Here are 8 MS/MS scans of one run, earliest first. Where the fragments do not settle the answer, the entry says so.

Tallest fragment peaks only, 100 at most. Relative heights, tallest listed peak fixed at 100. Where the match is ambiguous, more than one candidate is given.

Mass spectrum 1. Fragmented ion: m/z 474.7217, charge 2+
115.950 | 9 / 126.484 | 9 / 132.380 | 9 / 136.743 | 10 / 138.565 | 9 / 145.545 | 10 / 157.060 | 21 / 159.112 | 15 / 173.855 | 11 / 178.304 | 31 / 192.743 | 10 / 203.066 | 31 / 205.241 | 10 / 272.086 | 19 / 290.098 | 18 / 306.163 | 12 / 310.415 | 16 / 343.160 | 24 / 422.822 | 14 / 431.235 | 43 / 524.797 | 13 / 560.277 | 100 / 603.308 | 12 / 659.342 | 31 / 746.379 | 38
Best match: SDSVEGAQR [0.99]
PTMs: none
Mass error: -2.1 ppm
Precursor neutral mass: 947.429 Da
Peptide ends: one end was not made by the enzyme
Order not shown by the fragments: S1-D2, G6-R9
Assigned peaks: 203.07: b2, 272.09: b3-H2O, 290.10: b3, 431.24: y4, 560.28: y5, 659.34: y6, 746.38: y7

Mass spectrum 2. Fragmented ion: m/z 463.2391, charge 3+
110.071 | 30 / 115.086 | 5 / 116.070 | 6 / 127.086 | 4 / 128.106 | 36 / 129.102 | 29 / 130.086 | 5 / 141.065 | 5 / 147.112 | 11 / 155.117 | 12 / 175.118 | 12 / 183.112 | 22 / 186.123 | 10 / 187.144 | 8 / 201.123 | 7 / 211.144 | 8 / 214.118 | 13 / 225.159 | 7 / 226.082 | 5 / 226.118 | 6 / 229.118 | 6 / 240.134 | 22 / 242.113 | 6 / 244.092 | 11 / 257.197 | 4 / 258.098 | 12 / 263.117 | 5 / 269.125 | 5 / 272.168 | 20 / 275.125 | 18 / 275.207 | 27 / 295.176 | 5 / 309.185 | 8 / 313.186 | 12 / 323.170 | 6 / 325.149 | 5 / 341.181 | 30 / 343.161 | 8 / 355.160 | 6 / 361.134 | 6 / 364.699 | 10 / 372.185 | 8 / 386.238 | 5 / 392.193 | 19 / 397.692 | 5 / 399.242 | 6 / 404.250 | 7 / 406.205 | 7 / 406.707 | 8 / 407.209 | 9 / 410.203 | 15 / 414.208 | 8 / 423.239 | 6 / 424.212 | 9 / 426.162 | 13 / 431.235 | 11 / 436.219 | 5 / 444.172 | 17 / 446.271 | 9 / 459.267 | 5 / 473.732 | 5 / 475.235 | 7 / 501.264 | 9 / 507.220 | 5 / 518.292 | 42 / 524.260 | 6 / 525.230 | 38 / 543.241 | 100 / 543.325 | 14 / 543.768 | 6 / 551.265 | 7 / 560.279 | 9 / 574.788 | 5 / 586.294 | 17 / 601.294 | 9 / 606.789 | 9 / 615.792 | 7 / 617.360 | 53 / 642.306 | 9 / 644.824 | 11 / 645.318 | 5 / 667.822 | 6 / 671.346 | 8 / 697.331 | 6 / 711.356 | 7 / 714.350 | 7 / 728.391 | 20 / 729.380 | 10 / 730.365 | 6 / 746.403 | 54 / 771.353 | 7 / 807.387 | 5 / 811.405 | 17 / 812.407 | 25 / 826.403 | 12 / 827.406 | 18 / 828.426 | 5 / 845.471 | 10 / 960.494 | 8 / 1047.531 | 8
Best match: (+26)-VGGTSDVEVNEKK [0.85]
PTMs: an acetaldehyde adduct on the N-terminus
Mass error: -2.6 ppm
Precursor neutral mass: 1386.695 Da
Order not shown by the fragments: V1-G2
Assigned peaks: 129.10: y1-H2O, 130.09: y1-NH3, 147.11: y1, 155.12: a2, 183.11: b2, 186.12: int. VN-CO, 201.12: int. VE-CO, 214.12: int. VN, 226.08: int. NE-H2O, 229.12: int. VE, 240.13: b3, 244.09: int. NE, 257.20: y2-H2O, 275.21: y2, 309.19: y5 2+, 313.19: a4, 323.17: b4-H2O, 325.15: int. EVN-H2O, 341.18: b4, 343.16: int. EVN, 361.13: int. GTSD, 364.70: y6-H2O 2+, 372.19: int. NEK, 386.24: y3-H2O, 404.25: y3, 410.20: b5-H2O, 423.24: y7 2+, 501.26: y4-NH3, 518.29: y4, 525.23: b6-H2O, 543.24: b6, 574.79: y10 2+, 617.36: y5, 642.31: b7, 728.39: y6-H2O, 729.38: y6-NH3, 746.40: y6, 771.35: b8, 845.47: y7, 960.49: y8, 1047.53: y9

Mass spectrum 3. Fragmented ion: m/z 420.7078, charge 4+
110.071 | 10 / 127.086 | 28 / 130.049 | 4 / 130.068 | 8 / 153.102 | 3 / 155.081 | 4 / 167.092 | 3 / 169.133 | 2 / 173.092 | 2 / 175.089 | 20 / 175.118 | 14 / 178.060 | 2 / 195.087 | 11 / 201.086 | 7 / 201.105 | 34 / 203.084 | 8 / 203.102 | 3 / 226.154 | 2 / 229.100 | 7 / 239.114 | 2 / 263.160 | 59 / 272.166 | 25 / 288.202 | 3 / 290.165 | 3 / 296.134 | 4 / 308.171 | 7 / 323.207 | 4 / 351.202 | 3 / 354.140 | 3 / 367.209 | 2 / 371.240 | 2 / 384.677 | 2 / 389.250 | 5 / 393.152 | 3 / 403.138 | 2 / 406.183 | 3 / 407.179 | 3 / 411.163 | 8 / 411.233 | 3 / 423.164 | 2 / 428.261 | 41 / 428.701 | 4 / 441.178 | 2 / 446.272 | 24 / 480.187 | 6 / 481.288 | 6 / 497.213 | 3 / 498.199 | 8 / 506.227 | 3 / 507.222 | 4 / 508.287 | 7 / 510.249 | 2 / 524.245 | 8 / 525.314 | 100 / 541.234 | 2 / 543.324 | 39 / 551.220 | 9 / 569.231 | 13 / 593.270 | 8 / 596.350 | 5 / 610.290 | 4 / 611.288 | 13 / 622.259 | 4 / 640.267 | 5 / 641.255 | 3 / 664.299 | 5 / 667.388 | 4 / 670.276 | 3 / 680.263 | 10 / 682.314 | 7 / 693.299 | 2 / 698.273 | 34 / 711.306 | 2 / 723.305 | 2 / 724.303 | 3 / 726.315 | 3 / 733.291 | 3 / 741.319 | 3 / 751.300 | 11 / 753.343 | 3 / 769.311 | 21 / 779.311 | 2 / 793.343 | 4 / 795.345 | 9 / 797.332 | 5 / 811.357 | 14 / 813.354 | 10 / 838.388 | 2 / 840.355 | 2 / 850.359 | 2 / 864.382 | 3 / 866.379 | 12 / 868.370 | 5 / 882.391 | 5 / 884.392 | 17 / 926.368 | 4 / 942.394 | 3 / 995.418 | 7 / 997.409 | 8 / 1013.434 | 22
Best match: none found
Precursor neutral mass: 1678.802 Da

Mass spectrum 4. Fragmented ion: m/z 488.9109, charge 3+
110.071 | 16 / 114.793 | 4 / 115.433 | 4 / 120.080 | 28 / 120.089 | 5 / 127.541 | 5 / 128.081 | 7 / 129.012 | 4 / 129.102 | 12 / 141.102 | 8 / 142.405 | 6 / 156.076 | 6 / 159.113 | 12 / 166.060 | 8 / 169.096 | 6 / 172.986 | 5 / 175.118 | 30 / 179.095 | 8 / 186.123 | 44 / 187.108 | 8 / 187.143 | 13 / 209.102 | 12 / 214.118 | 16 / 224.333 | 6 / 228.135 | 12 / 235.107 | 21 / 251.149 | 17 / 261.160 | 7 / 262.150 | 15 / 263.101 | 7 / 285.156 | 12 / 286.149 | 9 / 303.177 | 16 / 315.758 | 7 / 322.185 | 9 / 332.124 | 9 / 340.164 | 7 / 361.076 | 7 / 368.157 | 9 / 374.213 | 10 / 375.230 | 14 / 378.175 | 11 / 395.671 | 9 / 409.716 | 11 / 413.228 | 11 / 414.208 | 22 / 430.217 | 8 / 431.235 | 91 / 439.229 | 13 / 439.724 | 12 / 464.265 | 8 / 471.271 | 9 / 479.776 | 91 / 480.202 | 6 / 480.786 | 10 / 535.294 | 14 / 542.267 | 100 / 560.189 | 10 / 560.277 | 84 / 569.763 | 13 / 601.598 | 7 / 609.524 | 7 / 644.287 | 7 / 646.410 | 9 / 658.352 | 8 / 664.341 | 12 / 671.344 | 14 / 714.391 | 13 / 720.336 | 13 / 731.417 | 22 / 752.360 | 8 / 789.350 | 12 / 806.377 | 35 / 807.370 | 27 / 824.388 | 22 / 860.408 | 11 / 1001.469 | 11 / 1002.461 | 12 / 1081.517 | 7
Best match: NVIHASDS(-h2o)VEGAQR [0.35]; or NVIHASD(-h2o)SVEGAQR [0.25]; or NVIHAS(-h2o)DSVEGAQR [0.20]; or NVIHASDSVE(-h2o)GAQR [0.05]
Precursor neutral mass: 1463.711 Da
Assigned peaks (top candidate): 110.07: imm. H, 141.10: int. S(-h2o)V-CO, 169.10: int. S(-h2o)V, 175.12: y1, 179.10: y3-NH3 2+, 186.12: a2, 209.10: int. HA, 214.12: b2, 251.15: int. IH, 286.15: y2-NH3, 303.18: y2, 322.19: int. IHA, 374.21: y3, 413.23: y4-H2O, 414.21: y4-NH3, 431.24: y4, 464.27: b4, 535.29: b5, 542.27: y5-H2O, 560.28: y5, 569.76: y11 2+, 720.34: b7-NH3, 789.35: b8-NH3, 806.38: b8, 1001.47: y10

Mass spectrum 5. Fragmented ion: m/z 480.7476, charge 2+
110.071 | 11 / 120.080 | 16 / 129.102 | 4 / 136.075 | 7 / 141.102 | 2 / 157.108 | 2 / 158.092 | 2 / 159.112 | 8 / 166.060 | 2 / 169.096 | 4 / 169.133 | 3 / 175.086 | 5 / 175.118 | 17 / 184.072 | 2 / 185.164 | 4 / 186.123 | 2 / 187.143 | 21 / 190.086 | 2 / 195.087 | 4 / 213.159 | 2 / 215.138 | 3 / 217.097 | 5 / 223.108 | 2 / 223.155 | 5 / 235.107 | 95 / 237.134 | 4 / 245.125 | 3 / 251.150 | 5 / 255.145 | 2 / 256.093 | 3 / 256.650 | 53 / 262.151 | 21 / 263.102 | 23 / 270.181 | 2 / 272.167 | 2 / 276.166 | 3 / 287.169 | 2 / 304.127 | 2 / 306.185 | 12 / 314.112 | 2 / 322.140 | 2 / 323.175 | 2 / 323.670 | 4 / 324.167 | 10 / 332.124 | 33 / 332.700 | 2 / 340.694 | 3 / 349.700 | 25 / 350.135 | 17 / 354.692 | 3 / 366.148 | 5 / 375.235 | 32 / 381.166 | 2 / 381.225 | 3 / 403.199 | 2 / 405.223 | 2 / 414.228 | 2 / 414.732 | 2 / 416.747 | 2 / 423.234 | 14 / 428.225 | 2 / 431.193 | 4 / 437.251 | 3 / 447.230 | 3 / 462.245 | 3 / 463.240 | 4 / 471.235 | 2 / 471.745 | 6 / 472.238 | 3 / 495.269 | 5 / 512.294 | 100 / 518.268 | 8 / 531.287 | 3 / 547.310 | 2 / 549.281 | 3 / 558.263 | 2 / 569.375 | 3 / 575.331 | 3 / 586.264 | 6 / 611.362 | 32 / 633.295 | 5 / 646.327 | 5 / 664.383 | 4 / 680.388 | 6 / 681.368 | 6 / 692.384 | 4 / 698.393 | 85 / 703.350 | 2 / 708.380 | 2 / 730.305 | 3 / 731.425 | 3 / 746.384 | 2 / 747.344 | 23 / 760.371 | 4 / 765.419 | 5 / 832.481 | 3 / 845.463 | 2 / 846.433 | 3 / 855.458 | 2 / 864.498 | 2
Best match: DFSVHISR [0.99]
PTMs: none
Mass error: -1.9 ppm
Precursor neutral mass: 959.481 Da
Peptide ends: one end was not made by the enzyme
Order not shown by the fragments: none
Assigned peaks: 110.07: imm. H, 120.08: imm. F, 157.11: y1-H2O, 158.09: y1-NH3, 175.12: y1, 223.16: int. HI-CO, 235.11: a2, 237.13: int. VH, 245.13: y2-NH3, 251.15: int. HI, 256.65: y4 2+, 262.15: y2, 263.10: b2, 306.19: y5 2+, 322.14: a3, 324.17: int. SVH, 332.12: b3-H2O, 340.69: y6-H2O 2+, 349.70: y6 2+, 350.14: b3, 375.24: y3, 414.23: y7-H2O 2+, 423.23: y7 2+, 431.19: b4-H2O, 437.25: int. SVHI, 471.24: int. FSVH, 471.75: prec-H2O 2+, 472.24: prec-NH3 2+, 495.27: y4-NH3, 512.29: y4, 558.26: a5, 586.26: b5, 611.36: y5, 680.39: y6-H2O, 681.37: y6-NH3, 698.39: y6, 845.46: y7

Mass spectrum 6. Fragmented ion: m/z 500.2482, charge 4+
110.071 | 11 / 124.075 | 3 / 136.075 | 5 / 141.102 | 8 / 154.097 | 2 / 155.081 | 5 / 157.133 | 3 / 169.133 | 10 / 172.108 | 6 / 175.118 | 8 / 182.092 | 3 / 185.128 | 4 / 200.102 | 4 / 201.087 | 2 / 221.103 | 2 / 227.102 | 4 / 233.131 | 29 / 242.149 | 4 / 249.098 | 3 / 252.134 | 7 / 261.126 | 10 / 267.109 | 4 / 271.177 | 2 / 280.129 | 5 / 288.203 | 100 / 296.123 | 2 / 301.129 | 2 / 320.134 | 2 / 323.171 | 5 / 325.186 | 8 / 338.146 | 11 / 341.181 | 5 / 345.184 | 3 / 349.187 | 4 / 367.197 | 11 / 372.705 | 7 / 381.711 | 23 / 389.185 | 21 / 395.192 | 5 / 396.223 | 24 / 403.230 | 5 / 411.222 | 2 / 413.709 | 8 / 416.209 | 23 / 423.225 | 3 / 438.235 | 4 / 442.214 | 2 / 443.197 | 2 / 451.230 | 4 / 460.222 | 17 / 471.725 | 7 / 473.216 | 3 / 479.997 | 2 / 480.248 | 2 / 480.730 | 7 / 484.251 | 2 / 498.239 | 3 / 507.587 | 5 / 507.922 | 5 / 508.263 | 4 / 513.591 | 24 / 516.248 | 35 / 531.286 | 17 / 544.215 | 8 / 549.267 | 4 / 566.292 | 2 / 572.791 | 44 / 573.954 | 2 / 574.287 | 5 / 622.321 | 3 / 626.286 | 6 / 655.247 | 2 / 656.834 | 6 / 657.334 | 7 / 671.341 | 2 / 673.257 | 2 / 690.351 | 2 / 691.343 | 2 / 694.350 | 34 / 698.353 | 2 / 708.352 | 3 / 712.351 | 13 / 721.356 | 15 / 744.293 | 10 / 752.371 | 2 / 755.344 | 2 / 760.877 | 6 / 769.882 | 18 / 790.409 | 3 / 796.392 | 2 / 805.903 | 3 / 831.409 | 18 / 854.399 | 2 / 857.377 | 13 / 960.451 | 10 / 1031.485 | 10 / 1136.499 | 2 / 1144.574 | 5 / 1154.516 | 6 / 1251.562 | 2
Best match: M(ox)LQAPES(-h2o)VLAEHYQDLR [0.85]
PTMs: oxidation on M1 and dehydration on S7
Mass error: -2.0 ppm
Precursor neutral mass: 1996.964 Da
Order not shown by the fragments: M1-L2
Assigned peaks: 110.07: imm. H, 136.08: imm. Y, 157.13: int. LA-CO, 172.11: int. QA-CO, 175.12: y1, 185.13: int. LA, 200.10: int. QA, 201.09: int. AE, 227.10: int. PE, 233.13: a2, 242.15: int. LQ, 249.10: int. EH-H2O, 261.13: b2, 267.11: int. EH, 271.18: y2-NH3, 288.20: y2, 296.12: int. PES(-h2o), 301.13: int. HY, 320.13: int. AEH-H2O, 325.19: b3-CH4SO, 338.15: int. AEH, 389.19: b3, 395.19: int. PES(-h2o)V, 396.22: b4-CH4SO, 403.23: y3, 411.22: int. ES(-h2o)VL, 416.21: y6 2+, 442.21: b4-H2O, 443.20: b4-NH3, 451.23: int. LAEH, 460.22: b4, 471.73: y7-H2O 2+, 480.73: y7 2+, 484.25: prec-CH4SO 4+, 513.59: y13 3+, 516.25: y8 2+, 531.29: y4, 544.22: int. HYQD, 572.79: y9 2+, 622.32: y10 2+, 656.83: y11 2+, 657.33: y11 2+ isotope, 691.34: b7-CH4SO, 694.35: y5, 712.35: y12-H2O 2+, 721.36: y12 2+, 755.34: b7, 760.88: y13-H2O 2+, 769.88: y13 2+, 790.41: b8-CH4SO, 796.39: y14-H2O 2+, 831.41: y6, 854.40: b8, 960.45: y7, 1031.49: y8, 1144.57: y9

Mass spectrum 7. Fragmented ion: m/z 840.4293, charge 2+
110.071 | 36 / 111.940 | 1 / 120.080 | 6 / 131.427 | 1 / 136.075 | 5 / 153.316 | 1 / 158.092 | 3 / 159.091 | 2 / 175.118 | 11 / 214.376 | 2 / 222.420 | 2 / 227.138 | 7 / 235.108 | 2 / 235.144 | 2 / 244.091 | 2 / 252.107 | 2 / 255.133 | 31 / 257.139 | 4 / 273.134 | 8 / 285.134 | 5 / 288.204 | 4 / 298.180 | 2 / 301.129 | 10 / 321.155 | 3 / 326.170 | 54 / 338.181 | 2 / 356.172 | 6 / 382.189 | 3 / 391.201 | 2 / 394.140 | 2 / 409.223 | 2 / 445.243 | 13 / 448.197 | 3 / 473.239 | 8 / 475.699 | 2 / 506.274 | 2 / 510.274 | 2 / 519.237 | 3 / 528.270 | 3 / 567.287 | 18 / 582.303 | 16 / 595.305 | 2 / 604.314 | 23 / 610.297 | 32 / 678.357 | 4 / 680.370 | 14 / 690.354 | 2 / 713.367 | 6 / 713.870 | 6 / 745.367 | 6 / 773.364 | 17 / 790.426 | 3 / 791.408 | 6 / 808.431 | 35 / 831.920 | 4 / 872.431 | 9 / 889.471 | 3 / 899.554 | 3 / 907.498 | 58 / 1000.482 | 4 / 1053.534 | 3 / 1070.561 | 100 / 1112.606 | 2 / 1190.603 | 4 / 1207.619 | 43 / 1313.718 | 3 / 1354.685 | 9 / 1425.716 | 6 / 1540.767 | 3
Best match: (+26)-IDAFHYVQLGTAYR [0.90]
PTMs: an acetaldehyde adduct on the N-terminus
Mass error: -1.6 ppm
Precursor neutral mass: 1678.844 Da
Order not shown by the fragments: I1-D2, G10-T11
Assigned peaks: 110.07: imm. H, 120.08: imm. F, 136.08: imm. Y, 158.09: y1-NH3, 175.12: y1, 227.14: a2, 235.11: int. AY, 255.13: b2, 257.14: int. FH-CO, 273.13: int. HY-CO, 285.13: int. FH, 301.13: int. HY, 321.16: y2-NH3, 326.17: b3, 338.18: y2, 356.17: int. AFH, 409.22: y3, 445.24: y8-H2O 2+, 448.20: int. FHY, 473.24: b4, 519.24: int. AFHY, 567.29: y5, 582.30: a5, 595.31: y10-H2O 2+, 604.31: y10 2+, 610.30: b5, 680.37: y6, 713.37: y12 2+, 713.87: y12 2+ isotope, 745.37: a6, 773.36: b6, 790.43: y7-H2O, 791.41: y7-NH3, 808.43: y7, 831.92: prec-NH3 2+, 872.43: b7, 907.50: y8, 1000.48: b8, 1053.53: y9-NH3, 1070.56: y9, 1190.60: y10-NH3, 1207.62: y10, 1354.69: y11, 1425.72: y12

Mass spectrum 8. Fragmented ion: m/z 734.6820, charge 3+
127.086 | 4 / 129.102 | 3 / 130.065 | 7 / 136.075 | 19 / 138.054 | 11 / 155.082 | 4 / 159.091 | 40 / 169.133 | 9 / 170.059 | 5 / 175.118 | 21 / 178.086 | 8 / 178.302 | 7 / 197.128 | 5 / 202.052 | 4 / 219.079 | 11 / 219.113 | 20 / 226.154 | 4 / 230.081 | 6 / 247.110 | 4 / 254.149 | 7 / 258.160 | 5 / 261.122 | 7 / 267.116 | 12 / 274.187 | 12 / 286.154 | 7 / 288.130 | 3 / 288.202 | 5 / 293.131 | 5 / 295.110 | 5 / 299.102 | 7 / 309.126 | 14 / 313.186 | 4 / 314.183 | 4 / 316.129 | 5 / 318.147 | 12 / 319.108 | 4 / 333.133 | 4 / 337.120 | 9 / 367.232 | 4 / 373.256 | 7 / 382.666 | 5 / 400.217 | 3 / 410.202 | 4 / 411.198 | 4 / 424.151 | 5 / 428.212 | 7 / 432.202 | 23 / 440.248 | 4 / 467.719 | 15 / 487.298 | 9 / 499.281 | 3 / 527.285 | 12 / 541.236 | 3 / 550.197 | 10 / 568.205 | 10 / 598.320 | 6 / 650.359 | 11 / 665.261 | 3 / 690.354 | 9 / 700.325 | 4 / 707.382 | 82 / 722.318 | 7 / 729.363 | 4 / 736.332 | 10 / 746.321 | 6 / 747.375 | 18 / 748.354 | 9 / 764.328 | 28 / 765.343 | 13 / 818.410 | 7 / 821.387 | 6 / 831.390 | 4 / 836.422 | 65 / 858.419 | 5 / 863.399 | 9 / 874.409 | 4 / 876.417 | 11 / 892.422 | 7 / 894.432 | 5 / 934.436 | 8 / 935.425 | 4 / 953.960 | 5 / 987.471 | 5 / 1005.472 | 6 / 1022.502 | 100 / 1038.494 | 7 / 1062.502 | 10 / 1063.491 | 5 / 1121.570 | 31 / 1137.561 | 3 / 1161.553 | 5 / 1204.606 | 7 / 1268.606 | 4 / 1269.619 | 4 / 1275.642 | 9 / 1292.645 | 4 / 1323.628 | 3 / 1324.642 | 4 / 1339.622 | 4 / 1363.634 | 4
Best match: (ac)-YMSSGPVVAM(ox)VWEGYNVVR [0.60]
Precursor neutral mass: 2201.024 Da
Assigned peaks: 127.09: int. GP-CO, 136.08: imm. Y, 155.08: int. GP, 159.09: imm. W, 169.13: int. PV-CO, 175.12: y1, 178.09: a1, 197.13: int. PV, 219.08: int. MS, 247.11: int. M(ox)V, 254.15: int. GPV, 258.16: int. VW-CO, 274.19: y2, 286.15: int. VW, 309.13: a2, 313.19: int. NVV, 316.13: int. WE, 318.15: int. VAM(ox), 319.11: b2-H2O, 337.12: b2, 367.23: int. PVVA, 373.26: y3, 410.20: y7-NH3 2+, 424.15: b3, 487.30: y4, 550.20: b5-H2O, 568.21: b5, 650.36: y5, 665.26: b6, 690.35: y6-NH3, 707.38: y6, 736.33: a7, 746.32: b7-H2O, 764.33: b7, 818.41: y7-H2O, 836.42: y7, 863.40: b8, 934.44: b9, 1005.47: y8-NH3, 1022.50: y8, 1121.57: y9, 1204.61: y10-CH4SO, 1268.61: y10, 1269.62: y10 isotope, 1275.64: y11-CH4SO

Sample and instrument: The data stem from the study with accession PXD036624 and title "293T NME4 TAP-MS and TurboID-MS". The sample originates from Homo sapiens. Experimental condition: strain: HEK293T; material: cells; treatment: bait: NME4. Peptides were generated by digestion with trypsin. The measurements used Q Exactive HF as the mass spectrometer and HCD for fragmentation.